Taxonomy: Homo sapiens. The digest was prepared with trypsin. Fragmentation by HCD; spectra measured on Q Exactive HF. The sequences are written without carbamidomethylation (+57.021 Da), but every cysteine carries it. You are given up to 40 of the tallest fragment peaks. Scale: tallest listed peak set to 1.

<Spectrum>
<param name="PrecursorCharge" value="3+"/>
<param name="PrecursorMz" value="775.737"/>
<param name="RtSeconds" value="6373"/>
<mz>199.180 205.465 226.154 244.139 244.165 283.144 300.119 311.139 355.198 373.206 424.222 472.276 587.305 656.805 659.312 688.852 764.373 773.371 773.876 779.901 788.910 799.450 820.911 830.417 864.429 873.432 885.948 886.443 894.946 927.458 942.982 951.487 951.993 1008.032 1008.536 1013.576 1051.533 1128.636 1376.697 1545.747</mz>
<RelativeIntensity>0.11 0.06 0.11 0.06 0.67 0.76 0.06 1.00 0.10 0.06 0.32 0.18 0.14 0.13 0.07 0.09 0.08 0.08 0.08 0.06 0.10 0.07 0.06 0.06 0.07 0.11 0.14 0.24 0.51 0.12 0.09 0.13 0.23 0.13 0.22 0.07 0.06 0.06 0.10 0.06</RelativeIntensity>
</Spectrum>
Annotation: 244.165 y2 +PK, 373.206 y3 +E, 472.276 y4 +V, 587.305 y5 +D, 799.450 y7 +LV, 1013.576 y9 +TL, 1376.697 y12 +PLD[Cation:Ca], 688.852 y12²⁺, 788.910 y14²⁺ +SL, 894.946 y16²⁺ +PD, 951.487 y17²⁺ +L, 1008.032 y18²⁺ +I, 311.139 b2 +YF, 424.222 b3 +I, 226.154 y2-H2O, 355.198 y3-H2O, 779.901 y14-H2O²⁺, 885.948 y16-H2O²⁺, 886.443 y16-NH3²⁺, 942.982 y17-NH3²⁺, 283.144 a2, 300.119 int PDS, 951.993 y17²⁺ isotope, 1008.536 y18²⁺ isotope
Best hit: YFILPDSLPLDTLLVDVEPK with a calcium ion in place of two protons (+37.947 Da); the site is not settled
Conf.: very likely
Taxon: Homo sapiens